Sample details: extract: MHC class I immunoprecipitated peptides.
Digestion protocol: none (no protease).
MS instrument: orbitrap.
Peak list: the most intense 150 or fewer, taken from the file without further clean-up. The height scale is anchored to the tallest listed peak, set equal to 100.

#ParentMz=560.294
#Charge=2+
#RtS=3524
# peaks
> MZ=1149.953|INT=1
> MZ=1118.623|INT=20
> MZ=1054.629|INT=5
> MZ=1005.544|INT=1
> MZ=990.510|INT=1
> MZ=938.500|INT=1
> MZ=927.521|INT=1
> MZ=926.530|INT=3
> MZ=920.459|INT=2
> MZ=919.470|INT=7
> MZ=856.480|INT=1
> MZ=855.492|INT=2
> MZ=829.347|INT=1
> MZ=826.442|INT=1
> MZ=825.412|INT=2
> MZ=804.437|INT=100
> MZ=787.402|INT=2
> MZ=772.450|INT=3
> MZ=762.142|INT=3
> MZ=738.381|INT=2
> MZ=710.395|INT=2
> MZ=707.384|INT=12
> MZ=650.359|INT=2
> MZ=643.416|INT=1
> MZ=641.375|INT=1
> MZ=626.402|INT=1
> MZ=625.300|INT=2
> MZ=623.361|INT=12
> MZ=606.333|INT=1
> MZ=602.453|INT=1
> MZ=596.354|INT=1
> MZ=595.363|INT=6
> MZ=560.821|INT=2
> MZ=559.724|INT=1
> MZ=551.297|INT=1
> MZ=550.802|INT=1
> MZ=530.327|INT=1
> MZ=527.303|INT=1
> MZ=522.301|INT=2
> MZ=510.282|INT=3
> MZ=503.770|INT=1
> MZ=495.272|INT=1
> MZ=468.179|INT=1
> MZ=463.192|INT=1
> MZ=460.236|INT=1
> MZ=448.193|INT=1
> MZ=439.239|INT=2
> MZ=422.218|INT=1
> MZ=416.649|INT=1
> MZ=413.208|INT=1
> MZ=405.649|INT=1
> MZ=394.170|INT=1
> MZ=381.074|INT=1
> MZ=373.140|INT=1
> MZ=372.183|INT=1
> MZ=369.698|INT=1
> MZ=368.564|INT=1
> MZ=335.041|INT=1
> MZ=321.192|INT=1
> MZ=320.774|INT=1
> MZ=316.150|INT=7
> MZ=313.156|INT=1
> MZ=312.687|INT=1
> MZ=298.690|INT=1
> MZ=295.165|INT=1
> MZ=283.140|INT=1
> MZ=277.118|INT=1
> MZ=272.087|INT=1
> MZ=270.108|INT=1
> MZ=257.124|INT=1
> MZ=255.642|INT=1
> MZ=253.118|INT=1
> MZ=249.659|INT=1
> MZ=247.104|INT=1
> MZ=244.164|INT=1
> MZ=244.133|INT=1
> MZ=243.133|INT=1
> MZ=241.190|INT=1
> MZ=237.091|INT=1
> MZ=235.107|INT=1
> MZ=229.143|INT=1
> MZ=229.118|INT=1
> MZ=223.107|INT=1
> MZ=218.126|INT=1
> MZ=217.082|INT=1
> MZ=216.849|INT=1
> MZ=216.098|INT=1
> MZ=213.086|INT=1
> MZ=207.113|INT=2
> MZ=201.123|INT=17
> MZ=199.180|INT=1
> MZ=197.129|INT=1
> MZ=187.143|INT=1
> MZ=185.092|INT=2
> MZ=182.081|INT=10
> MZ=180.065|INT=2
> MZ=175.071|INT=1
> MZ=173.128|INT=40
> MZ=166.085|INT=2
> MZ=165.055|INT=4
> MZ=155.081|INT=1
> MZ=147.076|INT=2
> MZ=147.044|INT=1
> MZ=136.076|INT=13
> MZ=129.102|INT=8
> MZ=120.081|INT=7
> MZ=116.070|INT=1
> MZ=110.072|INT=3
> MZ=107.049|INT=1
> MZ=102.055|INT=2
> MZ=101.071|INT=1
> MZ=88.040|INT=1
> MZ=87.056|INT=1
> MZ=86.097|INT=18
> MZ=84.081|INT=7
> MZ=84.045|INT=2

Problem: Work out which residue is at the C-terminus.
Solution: Tyrosine (Y).

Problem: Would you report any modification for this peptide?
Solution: The answer is no.

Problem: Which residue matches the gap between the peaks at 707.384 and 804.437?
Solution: The interval measures 97.053 and matches proline (P), residue mass 97.053.

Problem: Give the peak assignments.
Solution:
182.081: y1 +Y
295.165: y2 +L
522.301: y4 +RA
650.359: y5 +Q
707.384: y6 +G
804.437: y7 +P
919.470: y8 +D
460.236: y8++
201.123: b2 +SL
316.150: b3 +D
413.208: b4 +P
938.500: b9
787.402: y7-NH3
173.128: a2
155.081: internal PG
185.092: internal DP-CO
213.086: internal DP
229.118: internal LD
270.108: internal DPG
283.140: internal PGQ
439.239: internal PGQR
510.282: internal PGQRA
623.361: internal PGQRAL
84.045: Q-NH3 immonium
86.097: L/I immonium
88.040: D immonium
101.071: Q immonium
136.076: Y immonium

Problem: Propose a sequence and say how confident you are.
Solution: SLDPGQRALY
How sure: 0.99